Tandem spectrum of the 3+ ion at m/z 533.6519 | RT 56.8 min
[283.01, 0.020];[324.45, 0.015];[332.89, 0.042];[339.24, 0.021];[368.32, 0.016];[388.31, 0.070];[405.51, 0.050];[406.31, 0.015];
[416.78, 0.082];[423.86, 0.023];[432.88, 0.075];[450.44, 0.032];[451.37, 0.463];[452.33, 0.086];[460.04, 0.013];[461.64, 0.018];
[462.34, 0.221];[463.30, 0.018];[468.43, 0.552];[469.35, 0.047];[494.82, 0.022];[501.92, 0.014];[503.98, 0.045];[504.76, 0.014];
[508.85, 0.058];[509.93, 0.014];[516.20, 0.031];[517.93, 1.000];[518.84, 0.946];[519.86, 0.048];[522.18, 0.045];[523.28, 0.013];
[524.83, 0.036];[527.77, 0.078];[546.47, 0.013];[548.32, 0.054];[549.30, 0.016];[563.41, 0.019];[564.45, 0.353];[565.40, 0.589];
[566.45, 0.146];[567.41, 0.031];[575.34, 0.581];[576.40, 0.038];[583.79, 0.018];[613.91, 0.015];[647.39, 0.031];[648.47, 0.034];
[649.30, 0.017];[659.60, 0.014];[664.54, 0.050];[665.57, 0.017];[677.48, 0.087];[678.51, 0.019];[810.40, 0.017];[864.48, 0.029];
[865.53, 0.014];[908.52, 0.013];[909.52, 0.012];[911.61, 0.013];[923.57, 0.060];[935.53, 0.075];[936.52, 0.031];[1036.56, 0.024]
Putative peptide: [+304.2071]-FPVTDAVNK[+304.2071]
P(correct): 0.99
Next best: none found
Monoisotopic mass: 1597.9325 Da | Precursor error: +0.9 ppm | Intensity explained: 49% | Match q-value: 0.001 | Precursor neutral mass: 1597.934 Da
Identified fragments:
[283.01, 0.020] (n/a);[324.45, 0.015] (n/a);[332.89, 0.042] (y3^2);[339.24, 0.021] (n/a);[368.32, 0.016] (n/a);[388.31, 0.070] (n/a);[405.51, 0.050] (n/a);[406.31, 0.015] (n/a);
[416.78, 0.082] (y5-H2O^2);[423.86, 0.023] (b5-H2O^2);[432.88, 0.075] (b5^2);[450.44, 0.032] (n/a);[451.37, 0.463] (y1);[452.33, 0.086] (n/a);[460.04, 0.013] (n/a);[461.64, 0.018] (n/a);
[462.34, 0.221] (n/a);[463.30, 0.018] (n/a);[468.43, 0.552] (b6^2);[469.35, 0.047] (n/a);[494.82, 0.022] (n/a);[501.92, 0.014] (n/a);[503.98, 0.045] (n/a);[504.76, 0.014] (n/a);
[508.85, 0.058] (b7-H2O^2);[509.93, 0.014] (n/a);[516.20, 0.031] (n/a);[517.93, 1.000] (b7^2);[518.84, 0.946] (n/a);[519.86, 0.048] (n/a);[522.18, 0.045] (n/a);[523.28, 0.013] (n/a);
[524.83, 0.036] (n/a);[527.77, 0.078] (n/a);[546.47, 0.013] (n/a);[548.32, 0.054] (n/a);[549.30, 0.016] (n/a);[563.41, 0.019] (n/a);[564.45, 0.353] (n/a);[565.40, 0.589] (y2);
[566.45, 0.146] (y2+i);[567.41, 0.031] (n/a);[575.34, 0.581] (n/a);[576.40, 0.038] (n/a);[583.79, 0.018] (n/a);[613.91, 0.015] (n/a);[647.39, 0.031] (n/a);[648.47, 0.034] (b3);
[649.30, 0.017] (b3+i);[659.60, 0.014] (n/a);[664.54, 0.050] (y3);[665.57, 0.017] (y3+i);[677.48, 0.087] (n/a);[678.51, 0.019] (n/a);[810.40, 0.017] (n/a);[864.48, 0.029] (b5);
[865.53, 0.014] (b5+i);[908.52, 0.013] (n/a);[909.52, 0.012] (n/a);[911.61, 0.013] (n/a);[923.57, 0.060] (n/a);[935.53, 0.075] (b6);[936.52, 0.031] (b6+i);[1036.56, 0.024] (n/a)

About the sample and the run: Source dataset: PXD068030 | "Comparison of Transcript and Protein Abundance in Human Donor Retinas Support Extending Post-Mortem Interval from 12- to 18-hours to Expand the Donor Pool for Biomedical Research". The origin of the sample is Homo sapiens. Experimental condition: material: retina (macular punch inferior to fovea); mixed in multiplex: post-mortem interval 12 h and 18 h, 7 donors; fraction: high pH fraction 31% acetonitrile. The protease used was trypsin. Data were collected with CID fragmentation on Orbitrap Eclipse. Expect fragment mass errors of up to 0.5 m/z.